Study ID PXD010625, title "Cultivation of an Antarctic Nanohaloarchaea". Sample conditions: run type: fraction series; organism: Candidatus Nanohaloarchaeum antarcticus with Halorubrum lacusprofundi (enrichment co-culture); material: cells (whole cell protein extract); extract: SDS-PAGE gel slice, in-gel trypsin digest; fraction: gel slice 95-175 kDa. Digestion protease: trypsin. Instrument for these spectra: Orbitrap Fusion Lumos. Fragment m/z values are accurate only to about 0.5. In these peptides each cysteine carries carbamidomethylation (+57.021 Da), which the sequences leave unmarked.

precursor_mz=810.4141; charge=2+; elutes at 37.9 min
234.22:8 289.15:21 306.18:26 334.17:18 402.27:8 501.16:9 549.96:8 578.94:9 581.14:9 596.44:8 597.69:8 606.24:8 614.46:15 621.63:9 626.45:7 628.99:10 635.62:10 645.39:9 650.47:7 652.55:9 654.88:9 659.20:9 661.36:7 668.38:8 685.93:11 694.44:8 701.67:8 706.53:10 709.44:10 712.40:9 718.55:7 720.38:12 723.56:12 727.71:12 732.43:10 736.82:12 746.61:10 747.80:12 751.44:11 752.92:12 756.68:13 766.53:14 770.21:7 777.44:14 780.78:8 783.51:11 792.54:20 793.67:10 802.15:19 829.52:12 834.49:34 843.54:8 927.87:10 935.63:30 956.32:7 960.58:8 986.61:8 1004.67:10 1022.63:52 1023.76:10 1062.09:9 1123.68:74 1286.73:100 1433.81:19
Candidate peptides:
1. WFYTSTGYLVIGGR (0.99)
Modified residues: none
Chemical formula: C78H110N18O20
Mass error: -0.5 ppm
Matched intensity: 48%
Cleavages seen: 10 of 13
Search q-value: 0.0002
Residues the ladder does not order: L9-V10, G12-R14
Labelled peaks:
- y3, 289.15
- y4, 402.27
- y6, 614.46
- y7, 777.44
- y8, 834.49
- y9, 935.63
- y10, 1022.63
- y11, 1123.68
- y12, 1286.73
- y13, 1433.81
- b2, 334.17
- b7, 843.54
- y6-H2O, 596.44
- a2, 306.18
- y10 13C, 1023.76